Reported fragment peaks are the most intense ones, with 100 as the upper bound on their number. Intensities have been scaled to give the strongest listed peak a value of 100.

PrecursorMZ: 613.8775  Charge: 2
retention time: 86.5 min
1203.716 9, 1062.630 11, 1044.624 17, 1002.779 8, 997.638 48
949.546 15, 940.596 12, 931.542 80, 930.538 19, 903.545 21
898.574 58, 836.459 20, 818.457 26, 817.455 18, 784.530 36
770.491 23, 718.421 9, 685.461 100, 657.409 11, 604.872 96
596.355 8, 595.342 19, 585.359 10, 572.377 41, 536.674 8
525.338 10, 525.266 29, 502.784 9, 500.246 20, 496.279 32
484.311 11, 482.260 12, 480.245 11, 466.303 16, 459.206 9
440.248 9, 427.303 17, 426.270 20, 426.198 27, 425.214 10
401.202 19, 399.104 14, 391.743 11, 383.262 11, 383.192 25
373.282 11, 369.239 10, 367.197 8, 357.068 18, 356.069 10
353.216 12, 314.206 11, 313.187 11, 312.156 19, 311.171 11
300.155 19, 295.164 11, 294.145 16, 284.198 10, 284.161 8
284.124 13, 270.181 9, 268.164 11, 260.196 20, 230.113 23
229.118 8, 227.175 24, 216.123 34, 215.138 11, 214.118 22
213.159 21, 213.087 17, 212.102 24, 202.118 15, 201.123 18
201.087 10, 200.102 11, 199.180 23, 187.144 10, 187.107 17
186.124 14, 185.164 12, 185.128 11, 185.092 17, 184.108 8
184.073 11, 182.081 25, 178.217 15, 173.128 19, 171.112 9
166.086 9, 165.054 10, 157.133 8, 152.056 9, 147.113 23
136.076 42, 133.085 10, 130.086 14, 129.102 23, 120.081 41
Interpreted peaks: 147.113: y1+ +K; 260.196: y2+ +L; 373.282: y3+ +I; 572.377: y5+ +AQ; 685.461: y6+ +L; 784.530: y7+ +V; 898.574: y8+ +N; 997.638: y9+ +V; 230.113: b2+ +QT; 129.102: y1-H2O+; 130.086: y1-NH3+; 484.311: y4-NH3+; 212.102: b2-H2O+; 213.087: b2-NH3+; 311.171: b3-H2O+; 312.156: b3-NH3+; 425.214: b4-H2O+; 426.198: b4-NH3+; 525.266: b5-NH3+; 836.459: b8-H2O+; 949.546: b9-H2O+; 1062.630: b10-H2O+; 202.118: a2+; 604.872: precursor-H2O++; 284.198: int(VLA); 313.187: int(VNV); 426.270: int(VNVL)
Best match: QTVNVLAQILK
Confidence: 99%
Other candidates: nothing close
Mods: none; Formula: C55H99N15O16; Error: +0.8 ppm; Explained intensity: 39%; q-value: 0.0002

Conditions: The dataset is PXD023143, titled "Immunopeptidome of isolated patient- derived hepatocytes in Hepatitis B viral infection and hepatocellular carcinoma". Biological source: Homo sapiens. Experimental condition: extract: HLA-I bound peptides (immunoprecipitation). A protease was not used on the sample before the peptides were measured. MS2 spectra: HCD, acquired on Orbitrap Fusion Lumos.